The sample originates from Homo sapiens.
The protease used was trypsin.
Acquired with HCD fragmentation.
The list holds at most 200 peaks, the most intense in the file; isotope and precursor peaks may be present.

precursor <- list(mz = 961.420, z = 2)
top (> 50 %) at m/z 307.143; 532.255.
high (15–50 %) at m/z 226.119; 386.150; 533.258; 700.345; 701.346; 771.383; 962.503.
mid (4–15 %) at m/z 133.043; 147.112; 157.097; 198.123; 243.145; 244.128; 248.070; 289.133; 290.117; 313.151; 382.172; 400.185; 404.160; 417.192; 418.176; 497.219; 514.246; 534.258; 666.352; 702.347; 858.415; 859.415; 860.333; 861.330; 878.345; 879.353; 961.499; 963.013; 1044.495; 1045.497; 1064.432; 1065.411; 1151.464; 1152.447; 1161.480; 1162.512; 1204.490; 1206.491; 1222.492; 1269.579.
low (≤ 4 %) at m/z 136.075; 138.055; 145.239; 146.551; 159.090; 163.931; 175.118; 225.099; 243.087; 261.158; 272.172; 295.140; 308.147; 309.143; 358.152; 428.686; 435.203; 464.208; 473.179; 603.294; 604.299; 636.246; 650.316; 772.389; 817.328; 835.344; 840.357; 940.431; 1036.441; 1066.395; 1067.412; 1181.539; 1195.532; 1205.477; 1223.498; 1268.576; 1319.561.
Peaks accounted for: y1 +K (147.112); y2 +C(+57.02) (307.143); y3 +Q (435.203); y4 +P (532.255); y5 +A (603.294); y6 +P (700.345); y7 +A (771.383); y8 +S (858.415); y9 +W (1044.495); y10 +H (1181.539); y11 +S (1268.576); b1 +(+43.01)-L (157.097); b2 +S (244.128); b3 +C(+57.02) (404.160); b7 (878.345); b8 +W (1064.432); b9 +S (1151.464); b10 +A (1222.492); b11 +P (1319.561); y2-H2O (289.133); y2-NH3 (290.117); y3-H2O (417.192); y3-NH3 (418.176); y9-NH3 2+ (514.246); b2-H2O (226.119); b3-H2O (386.150); b4-H2O (473.179); b5-H2O (636.246); b7-H2O (860.333); b10-H2O (1204.490); internal SH (225.099); internal SC(+57.02) (248.070); imm(C(cam)) (133.043); imm(Y) (136.075); imm(W) (159.090); y2 isotope (308.147); y4 isotope (533.258); y4 2nd isotope (534.258); y5 isotope (604.299); y6 isotope (701.346); y6 2nd isotope (702.347); y7 isotope (772.389); y8 isotope (859.415); b7-H2O isotope (861.330); b7 isotope (879.353); y9 isotope (1045.497); b10 isotope (1223.498); y11 isotope (1269.579)
Best hit: (+43.01)-LSC(+57.02)SYSHWSAPAPQC(+57.02)K, probability 99%
Modified residues: carbamylation on the N-terminus, carbamidomethylation on C3 and carbamidomethylation on C15 | Elemental formula: C82H120N24O26S2 | Theoretical neutral mass: 1920.8247 Da | Share of listed intensity explained: 75% | Bond coverage: 14 of 15 | Protein: C4b-binding protein alpha chain (C4BPA, P04003) | Position in protein: 466-481 | Organism: Homo sapiens